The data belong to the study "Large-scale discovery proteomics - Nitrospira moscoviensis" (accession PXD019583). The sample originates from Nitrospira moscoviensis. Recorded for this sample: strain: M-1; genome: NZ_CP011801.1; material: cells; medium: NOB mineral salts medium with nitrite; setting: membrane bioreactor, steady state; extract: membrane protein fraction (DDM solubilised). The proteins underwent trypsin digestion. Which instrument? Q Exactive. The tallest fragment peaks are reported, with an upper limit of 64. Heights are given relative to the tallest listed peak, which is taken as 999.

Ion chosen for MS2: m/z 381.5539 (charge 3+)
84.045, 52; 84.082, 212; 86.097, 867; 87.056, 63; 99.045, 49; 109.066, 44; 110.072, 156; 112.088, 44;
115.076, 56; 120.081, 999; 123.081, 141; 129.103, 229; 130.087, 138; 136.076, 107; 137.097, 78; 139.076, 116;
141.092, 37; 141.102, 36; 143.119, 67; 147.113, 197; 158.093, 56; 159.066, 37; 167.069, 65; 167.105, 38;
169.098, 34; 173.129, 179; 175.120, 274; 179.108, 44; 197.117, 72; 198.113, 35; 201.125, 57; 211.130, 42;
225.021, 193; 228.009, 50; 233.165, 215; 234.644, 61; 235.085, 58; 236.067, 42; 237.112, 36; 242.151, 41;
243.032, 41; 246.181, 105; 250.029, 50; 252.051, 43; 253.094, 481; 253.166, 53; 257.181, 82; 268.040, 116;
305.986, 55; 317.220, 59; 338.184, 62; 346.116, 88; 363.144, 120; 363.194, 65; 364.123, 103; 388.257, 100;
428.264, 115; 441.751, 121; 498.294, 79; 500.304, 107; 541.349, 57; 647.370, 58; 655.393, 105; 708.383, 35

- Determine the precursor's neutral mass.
  1141.640 Da, the result of (m/z minus 1.00728) times 3.

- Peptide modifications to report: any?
  No modifications to list.

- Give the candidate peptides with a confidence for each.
  1. FLSLVDRHR (confidence 95%)

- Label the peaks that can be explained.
  y1 (175.120) | y3 2+ (234.644) | y7 2+ (441.751) | y8 2+ (498.294) | y1-NH3 (158.093) | a2 (233.165) | imm L/I (86.097) | imm H (110.072) | imm R-NH3 (112.088) | imm F (120.081)
Probably mixed in: LRGTLNVAAVK (3+, m/z 381.24): y1 (147.113) | y2 (246.181) | y3 (317.220) | y4 (388.257) | b4 (428.264) | b5 (541.349) | b6 (655.393)